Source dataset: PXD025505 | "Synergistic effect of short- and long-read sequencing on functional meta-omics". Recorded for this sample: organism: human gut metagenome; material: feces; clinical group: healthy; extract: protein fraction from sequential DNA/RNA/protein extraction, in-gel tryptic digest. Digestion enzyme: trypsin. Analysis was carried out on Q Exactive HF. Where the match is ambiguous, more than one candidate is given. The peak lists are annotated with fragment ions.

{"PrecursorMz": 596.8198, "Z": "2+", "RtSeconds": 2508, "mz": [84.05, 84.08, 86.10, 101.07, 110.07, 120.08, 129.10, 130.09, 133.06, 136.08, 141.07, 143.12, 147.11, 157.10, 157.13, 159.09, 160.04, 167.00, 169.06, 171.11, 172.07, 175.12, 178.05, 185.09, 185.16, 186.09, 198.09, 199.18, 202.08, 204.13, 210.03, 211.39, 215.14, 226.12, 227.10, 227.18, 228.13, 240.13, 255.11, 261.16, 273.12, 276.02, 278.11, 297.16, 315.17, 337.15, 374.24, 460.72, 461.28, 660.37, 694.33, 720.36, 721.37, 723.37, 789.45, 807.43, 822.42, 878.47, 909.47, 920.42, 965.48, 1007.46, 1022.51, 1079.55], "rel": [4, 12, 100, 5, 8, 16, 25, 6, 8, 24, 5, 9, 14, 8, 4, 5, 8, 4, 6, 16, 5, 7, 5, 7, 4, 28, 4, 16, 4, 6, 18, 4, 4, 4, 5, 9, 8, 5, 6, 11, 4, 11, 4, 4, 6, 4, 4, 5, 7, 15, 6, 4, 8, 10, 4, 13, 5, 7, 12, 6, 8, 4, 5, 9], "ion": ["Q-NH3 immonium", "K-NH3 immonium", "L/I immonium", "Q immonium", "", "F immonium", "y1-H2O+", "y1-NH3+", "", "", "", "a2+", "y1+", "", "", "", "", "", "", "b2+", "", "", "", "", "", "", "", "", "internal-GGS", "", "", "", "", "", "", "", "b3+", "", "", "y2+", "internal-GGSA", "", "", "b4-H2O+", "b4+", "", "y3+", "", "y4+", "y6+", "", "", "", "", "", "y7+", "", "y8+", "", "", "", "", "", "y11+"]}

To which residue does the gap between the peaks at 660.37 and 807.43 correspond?
The observed gap, 147.06, agrees with the residue mass of phenylalanine (F), 147.07.

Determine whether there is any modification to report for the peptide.
No reportable modification.

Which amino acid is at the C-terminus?
K, lysine.

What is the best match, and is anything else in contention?
LGGSAFAQSLNK
Confidence in the match: 0.99
Alternative assignments: none

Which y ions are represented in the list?
y1, y2, y3, y4, y6, y7, y8 and y11.

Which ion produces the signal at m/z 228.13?
m/z 228.13 represents b3+, namely the first 3 residues (LGG), charge 1+.

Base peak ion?
The ion L/I immonium accounts for m/z 86.10: the immonium ion of leucine or isoleucine.

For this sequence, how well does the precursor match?
Theoretical m/z = 596.8197, thus error = +0.2 ppm.